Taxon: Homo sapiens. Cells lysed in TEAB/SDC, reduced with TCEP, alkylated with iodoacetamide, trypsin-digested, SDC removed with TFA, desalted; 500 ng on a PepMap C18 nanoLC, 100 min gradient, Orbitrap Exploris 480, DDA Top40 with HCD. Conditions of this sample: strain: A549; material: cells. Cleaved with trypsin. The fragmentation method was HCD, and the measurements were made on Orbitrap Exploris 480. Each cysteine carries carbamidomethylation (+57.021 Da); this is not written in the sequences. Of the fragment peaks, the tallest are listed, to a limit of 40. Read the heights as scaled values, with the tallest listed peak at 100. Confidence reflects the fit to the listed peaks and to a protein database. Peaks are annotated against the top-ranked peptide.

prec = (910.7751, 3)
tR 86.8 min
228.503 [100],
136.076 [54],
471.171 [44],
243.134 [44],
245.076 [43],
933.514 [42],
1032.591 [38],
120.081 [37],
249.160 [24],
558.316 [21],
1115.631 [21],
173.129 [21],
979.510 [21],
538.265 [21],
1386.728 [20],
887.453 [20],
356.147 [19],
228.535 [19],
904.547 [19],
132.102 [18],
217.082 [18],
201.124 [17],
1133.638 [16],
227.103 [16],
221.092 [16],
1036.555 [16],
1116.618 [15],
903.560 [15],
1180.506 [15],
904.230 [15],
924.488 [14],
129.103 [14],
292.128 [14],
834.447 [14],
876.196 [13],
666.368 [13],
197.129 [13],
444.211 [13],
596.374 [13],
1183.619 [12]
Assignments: 132.10: y1 +I, 221.09: b2 +YG, 292.13: b3 +A, 538.27: b5 +FV, 666.37: b6 +K, 834.45: b8 +PA, 933.51: b9 +V, 1032.59: b10 +V, 1133.64: b11 +T, 243.13: y2-H2O, 1115.63: b11-H2O, 1116.62: b11-NH3, 558.32: b11-H2O^2, 1386.73: b14-H2O, 173.13: int VT-CO, 201.12: int VT, 217.08: int ED-CO, 227.10: int PE, 245.08: int ED, 356.15: int PEE, 471.17: int PEED, 120.08: immonium F, 136.08: immonium Y
ID: YGAFVKPAVVTVGDFPEEDYGLDEI 0.90
PTMs: none | Elemental formula: C127H184N26O41 | Calculated mass: 2729.3112 Da | Precursor mass error: -2.8 ppm | Intensity explained: 62% | Backbone bonds with an ion: 9 of 24 | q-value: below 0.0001 | Organism: Homo sapiens | Residues the ladder does not order: Y1-G2, F4-V5, P7-A8, V12-E24